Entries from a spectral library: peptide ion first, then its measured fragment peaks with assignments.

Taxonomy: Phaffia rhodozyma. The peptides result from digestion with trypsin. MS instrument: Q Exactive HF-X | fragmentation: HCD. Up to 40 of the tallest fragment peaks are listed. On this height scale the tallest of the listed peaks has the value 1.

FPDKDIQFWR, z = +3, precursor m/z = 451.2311
{120.081, 0.25} imm F
{129.102, 0.08}
{140.143, 0.03}
{159.092, 0.03} imm W
{175.119, 0.03} y1
{184.073, 0.03}
{199.180, 0.02}
{219.149, 0.03}
{225.076, 0.02}
{285.009, 0.08}
{286.010, 0.13}
{302.308, 0.03}
{304.020, 0.02}
{353.067, 0.02}
{355.069, 0.21}
{356.070, 1.00}
{361.197, 0.02} y2
{363.022, 0.07}
{365.022, 0.04}
{373.080, 0.02}
{374.081, 0.10}
{402.207, 0.02} y9 3+
{456.208, 0.02}
{468.838, 0.02}
{490.267, 0.02}
{496.768, 0.02} y7 2+
{508.265, 0.04} y3
{540.290, 0.03}
{554.282, 0.02} y8 2+
{578.041, 0.02}
{579.009, 0.02}
{602.808, 0.05} y9 2+
{636.325, 0.03} y4
{672.382, 0.04}
{714.370, 0.02}
{749.408, 0.03} y5
{864.434, 0.03} y6
{904.638, 0.02}
{1181.210, 0.02}
{1181.695, 0.02}
P(correct): 0.99

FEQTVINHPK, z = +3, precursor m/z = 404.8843
{110.072, 0.14} imm H
{120.081, 1.00} imm F
{129.102, 0.16} y1-H2O
{131.118, 0.06}
{136.075, 0.07}
{147.113, 0.09} y1
{173.128, 0.26} int TV-CO
{175.119, 0.15}
{185.092, 0.06}
{187.144, 0.06}
{201.123, 0.06} int TV
{212.103, 0.08} int QT-H2O
{221.128, 0.11}
{222.100, 0.06}
{226.155, 0.07} y2-H2O
{230.113, 0.07} int QT
{240.098, 0.07}
{244.166, 0.30} y2
{249.123, 0.28} a2
{252.109, 0.16} int NH
{277.118, 0.14} b2
{317.617, 0.07}
{323.135, 0.05}
{340.122, 0.07}
{341.145, 0.07}
{353.136, 0.25}
{365.193, 0.18} int INH
{375.184, 0.19}
{375.678, 0.06}
{381.224, 0.07} y3
{396.195, 0.05}
{433.728, 0.06}
{459.762, 0.08} y8-H2O 2+
{488.213, 0.07} b4-H2O
{495.267, 0.22} y4
{506.224, 0.06} b4
{566.293, 0.10}
{608.352, 0.32} y5
{707.421, 0.07} y6
{808.468, 0.07} y7
P(correct): 0.99